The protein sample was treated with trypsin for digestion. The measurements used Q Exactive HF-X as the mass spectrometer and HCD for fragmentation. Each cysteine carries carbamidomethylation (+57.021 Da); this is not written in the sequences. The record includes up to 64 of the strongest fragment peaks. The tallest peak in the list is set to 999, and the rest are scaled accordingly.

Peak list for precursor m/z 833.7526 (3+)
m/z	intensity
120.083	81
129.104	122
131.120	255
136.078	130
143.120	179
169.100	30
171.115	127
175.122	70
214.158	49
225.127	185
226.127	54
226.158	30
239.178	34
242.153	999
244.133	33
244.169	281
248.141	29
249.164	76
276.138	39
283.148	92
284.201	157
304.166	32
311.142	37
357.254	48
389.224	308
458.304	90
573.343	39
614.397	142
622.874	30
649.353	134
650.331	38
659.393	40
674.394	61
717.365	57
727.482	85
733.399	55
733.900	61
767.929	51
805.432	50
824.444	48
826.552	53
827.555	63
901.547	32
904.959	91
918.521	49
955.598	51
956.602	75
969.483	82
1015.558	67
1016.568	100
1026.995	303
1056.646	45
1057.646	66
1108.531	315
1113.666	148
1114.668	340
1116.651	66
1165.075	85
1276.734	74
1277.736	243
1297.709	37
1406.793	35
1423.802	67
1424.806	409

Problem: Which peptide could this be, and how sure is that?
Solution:
1) GIIYN[Deamidated]EFIDREDDIMTGIVER (0.99)

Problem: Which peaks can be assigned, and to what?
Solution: 1108.531 [y18²⁺] | 1026.995 [y17²⁺] | 143.120 [a2] | 284.201 [b3] | 136.078 [Imm-Y] | 171.115 [b2] | 904.959 [y15²⁺] | 1165.075 [y19²⁺] | 969.483 [y16²⁺] | 120.083 [Imm-F] | 175.122 [y1] | 674.394 [y6] | 717.365 [y12²⁺] | 805.432 [y7] | 918.521 [y8] | 573.343 [y5] | 304.166 [y2]

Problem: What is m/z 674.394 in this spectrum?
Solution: The signal at m/z 674.394 is annotated y6: the last 6 residues (TGIVER), charge 1+.

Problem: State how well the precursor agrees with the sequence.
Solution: Error in ppm: +14.4 (calculated m/z 833.7406).